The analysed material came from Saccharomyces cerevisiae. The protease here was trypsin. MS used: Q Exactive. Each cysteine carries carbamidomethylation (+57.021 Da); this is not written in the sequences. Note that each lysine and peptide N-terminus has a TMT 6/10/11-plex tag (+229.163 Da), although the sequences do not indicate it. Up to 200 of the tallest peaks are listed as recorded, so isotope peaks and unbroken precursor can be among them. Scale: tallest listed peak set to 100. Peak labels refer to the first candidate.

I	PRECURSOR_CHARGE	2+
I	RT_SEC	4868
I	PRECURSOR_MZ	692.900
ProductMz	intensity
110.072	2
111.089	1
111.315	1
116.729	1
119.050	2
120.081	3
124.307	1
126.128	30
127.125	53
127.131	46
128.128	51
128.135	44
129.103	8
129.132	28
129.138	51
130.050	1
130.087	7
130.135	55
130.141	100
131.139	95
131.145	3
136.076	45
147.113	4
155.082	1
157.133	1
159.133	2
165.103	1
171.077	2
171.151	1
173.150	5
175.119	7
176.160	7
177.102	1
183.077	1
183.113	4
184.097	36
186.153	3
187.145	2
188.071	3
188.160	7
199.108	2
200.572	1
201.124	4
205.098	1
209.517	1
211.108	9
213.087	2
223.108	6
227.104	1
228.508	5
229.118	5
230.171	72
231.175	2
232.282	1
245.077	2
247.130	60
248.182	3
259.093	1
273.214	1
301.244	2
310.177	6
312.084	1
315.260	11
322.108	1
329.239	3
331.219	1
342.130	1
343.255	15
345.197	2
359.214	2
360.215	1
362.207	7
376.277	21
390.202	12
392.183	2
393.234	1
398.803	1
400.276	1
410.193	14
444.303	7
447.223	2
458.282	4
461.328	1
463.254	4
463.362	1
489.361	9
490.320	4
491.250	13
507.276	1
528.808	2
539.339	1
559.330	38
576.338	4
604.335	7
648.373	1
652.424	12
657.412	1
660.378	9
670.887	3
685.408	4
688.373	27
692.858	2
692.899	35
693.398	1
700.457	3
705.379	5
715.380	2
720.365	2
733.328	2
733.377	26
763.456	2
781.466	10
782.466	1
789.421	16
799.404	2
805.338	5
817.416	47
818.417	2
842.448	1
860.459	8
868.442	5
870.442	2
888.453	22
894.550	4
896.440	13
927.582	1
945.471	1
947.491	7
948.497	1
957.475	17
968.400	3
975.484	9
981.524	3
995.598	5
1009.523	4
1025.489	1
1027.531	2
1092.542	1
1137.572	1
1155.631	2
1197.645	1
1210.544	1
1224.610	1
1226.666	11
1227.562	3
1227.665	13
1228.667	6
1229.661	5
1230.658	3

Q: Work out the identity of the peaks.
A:
126.128,reporter ion
127.125,reporter ion
127.131,reporter ion
128.128,reporter ion
128.135,reporter ion
129.132,reporter ion
129.138,reporter ion
130.135,reporter ion
130.141,reporter ion
131.139,reporter ion
131.145,reporter ion
136.076,Imm-Y
230.171,whole tag
231.175,whole tag isotope
362.207,a1
376.277,y1
390.202,b1
463.254,a2
489.361,y2
491.250,b2
576.338,a3
604.335,b3
652.424,y3
692.899,parent++
693.398,parent++ isotope
705.379,a4
733.377,b4
763.456,y4-H2O
781.466,y4
782.466,y4 isotope
868.442,a5
894.550,y5
896.440,b5
981.524,a6
995.598,y6
1009.523,b6

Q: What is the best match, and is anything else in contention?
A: CTIEYLK (0.99)